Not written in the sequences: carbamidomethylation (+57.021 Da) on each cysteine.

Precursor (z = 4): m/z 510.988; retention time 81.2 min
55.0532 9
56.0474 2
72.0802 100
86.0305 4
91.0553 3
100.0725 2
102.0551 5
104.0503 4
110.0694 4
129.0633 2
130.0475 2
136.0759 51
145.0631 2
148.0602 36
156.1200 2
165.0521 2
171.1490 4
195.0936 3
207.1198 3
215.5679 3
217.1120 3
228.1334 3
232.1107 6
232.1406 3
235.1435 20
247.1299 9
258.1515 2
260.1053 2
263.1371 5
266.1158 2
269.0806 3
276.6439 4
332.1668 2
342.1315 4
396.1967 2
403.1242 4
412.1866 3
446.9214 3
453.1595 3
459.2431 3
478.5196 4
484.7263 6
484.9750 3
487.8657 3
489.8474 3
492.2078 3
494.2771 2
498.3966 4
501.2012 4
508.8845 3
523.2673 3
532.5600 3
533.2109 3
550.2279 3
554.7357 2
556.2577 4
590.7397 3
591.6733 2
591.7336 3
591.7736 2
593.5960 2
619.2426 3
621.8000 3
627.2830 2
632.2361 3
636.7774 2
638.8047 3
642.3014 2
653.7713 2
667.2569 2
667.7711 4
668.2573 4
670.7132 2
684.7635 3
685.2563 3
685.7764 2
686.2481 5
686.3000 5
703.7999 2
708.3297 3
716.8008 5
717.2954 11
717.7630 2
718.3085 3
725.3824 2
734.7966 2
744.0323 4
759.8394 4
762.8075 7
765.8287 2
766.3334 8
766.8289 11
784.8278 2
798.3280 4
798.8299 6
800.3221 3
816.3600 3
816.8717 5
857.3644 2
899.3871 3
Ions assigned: no assignments
Rank 1: no confident match

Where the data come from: The sample is from Haloferax mediterranei ATCC 33500. Recorded for this sample: strain: R-4 (ATCC 33500); material: membrane fraction (detergent micelles); genotype: wild type; treatment: anaerobic with 50 mM nitrate (denitrifying); time: 6 days anaerobic incubation; medium: 20% salt water with 0.5% yeast extract; extract: Triton X-100 solubilised membrane proteins; method: reversed-phase peptide LC, positive ESI QTOF, Auto MS/MS. Cleavage enzyme: trypsin. Fragmentation mode: CID.